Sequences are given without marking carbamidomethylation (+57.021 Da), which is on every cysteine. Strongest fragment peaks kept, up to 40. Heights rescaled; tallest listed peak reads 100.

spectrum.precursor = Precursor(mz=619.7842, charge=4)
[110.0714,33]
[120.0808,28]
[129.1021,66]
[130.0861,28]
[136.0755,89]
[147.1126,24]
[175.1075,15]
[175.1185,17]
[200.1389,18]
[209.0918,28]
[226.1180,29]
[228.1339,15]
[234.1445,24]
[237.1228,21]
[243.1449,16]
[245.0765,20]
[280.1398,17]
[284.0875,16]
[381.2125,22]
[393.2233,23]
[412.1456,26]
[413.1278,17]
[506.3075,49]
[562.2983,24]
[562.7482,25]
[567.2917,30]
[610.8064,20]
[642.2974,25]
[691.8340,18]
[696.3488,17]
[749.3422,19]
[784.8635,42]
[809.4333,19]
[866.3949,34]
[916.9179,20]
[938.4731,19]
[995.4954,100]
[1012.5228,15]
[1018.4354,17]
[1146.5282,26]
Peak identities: none made
Possible identities: no peptide assigned

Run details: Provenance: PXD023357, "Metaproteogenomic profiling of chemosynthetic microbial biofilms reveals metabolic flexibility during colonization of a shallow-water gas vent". The sample: organism: microbial mat metagenome (Epsilon- and Gammaproteobacteria); material: filamentous microbial biofilm; setting: shallow-water marine gas vent, about 3 m depth; extract: total protein, Laemmli buffer and urea, in-gel trypsin digest; method: label-free nanoLC-MS/MS, C18, Q Exactive HF, data-dependent acquisition. Digestion protease: trypsin.